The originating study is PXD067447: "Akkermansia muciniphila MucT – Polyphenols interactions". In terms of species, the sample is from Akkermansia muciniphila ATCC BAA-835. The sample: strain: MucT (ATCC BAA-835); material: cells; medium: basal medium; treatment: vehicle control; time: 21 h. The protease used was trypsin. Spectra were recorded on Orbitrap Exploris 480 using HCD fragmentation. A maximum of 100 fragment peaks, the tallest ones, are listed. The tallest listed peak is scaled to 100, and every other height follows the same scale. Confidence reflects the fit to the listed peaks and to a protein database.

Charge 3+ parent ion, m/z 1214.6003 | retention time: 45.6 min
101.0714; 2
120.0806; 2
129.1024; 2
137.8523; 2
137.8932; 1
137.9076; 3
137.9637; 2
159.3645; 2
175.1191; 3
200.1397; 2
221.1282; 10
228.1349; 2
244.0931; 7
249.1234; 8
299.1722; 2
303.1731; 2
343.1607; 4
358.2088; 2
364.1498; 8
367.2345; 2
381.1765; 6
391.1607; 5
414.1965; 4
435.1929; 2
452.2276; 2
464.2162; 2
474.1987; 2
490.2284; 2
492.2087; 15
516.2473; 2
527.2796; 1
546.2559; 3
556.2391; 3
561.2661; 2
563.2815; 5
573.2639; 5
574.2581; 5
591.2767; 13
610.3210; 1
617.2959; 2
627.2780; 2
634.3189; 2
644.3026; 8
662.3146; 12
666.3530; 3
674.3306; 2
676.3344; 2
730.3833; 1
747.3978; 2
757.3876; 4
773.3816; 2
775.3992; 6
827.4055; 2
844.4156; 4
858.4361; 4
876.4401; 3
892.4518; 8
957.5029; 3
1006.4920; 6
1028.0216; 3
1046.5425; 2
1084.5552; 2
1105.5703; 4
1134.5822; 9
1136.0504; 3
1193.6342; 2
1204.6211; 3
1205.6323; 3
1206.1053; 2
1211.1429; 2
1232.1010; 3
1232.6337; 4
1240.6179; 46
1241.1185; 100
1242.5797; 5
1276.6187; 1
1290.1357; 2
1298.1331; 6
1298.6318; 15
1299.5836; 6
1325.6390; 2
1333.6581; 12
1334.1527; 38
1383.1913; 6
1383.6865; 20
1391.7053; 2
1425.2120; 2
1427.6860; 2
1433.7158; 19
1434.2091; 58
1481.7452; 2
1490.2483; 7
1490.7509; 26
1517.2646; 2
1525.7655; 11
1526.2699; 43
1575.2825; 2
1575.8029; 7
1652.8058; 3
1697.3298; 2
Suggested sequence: not identified